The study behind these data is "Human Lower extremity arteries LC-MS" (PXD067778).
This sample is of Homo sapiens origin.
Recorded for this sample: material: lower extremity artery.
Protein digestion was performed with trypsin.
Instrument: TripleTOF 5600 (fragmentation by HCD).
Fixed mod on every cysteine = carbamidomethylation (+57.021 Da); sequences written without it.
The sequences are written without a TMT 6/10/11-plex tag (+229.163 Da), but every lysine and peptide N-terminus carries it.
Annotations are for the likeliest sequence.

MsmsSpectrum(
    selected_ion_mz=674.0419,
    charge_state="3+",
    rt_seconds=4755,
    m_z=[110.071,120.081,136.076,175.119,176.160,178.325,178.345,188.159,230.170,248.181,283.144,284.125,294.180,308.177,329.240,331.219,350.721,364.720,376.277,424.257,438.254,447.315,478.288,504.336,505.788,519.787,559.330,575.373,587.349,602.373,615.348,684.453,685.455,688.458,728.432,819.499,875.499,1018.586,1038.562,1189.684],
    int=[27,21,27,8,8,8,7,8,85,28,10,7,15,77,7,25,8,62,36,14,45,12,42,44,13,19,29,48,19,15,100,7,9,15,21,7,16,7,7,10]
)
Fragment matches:
376.277  y1+ +K
447.315  y2+ +A
504.336  y3+ +G
575.373  y4+ +A
688.458  y5+ +I
819.499  y6+ +M
331.219  b1+ +T
478.288  b2+ +F
615.348  b3+ +H
308.177  b3++
728.432  b4+ +I
364.720  b4++
875.499  b5+ +F
438.254  b5++
1038.562  b6+ +Y
519.787  b6++
587.349  a3+
110.071  imm(H)
120.081  imm(F)
136.076  imm(Y)
230.170  intact tag
Likeliest peptide: TFHIFYYMIAGAK (0.99)
Precursor error: -0.9 ppm | Share of listed intensity explained: 78% | From protein: Myosin-11 (MYH11, P35749) | Location: 280-292 | Species: Homo sapiens